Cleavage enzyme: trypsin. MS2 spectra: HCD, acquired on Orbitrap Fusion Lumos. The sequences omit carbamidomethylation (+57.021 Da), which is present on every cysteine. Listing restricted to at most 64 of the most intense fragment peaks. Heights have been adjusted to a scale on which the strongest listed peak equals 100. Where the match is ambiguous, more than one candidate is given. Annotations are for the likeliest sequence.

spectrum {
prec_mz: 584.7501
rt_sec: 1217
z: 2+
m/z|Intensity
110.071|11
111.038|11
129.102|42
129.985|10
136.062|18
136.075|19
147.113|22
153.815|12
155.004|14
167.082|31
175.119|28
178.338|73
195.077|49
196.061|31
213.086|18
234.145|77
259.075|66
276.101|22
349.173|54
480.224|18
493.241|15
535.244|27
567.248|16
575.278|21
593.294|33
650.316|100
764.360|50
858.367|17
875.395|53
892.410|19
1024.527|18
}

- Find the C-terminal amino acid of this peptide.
  K (lysine).

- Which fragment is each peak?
  129.102 = y1-H2O | 147.113 = y1 | 213.086 = b2-CH4SO | 234.145 = y2 | 259.075 = b2-H2O | 276.101 = int M[Oxidation]Q | 349.173 = y3 | 575.278 = y5-H2O | 593.294 = y5 | 650.316 = y6 | 764.360 = y7 | 875.395 = y8-NH3 | 892.410 = y8

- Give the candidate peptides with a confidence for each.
  EM[Oxidation]QNGPFDSK, 0.99

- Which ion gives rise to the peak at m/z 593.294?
  What appears at m/z 593.294 is y5, namely the last 5 residues (PFDSK), charge 1+.

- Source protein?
  Protein RNA-directed DNA methylation 3 (RDM3, F4JW79), residues 482 to 491; the same sequence is also encoded elsewhere (other genes: 5).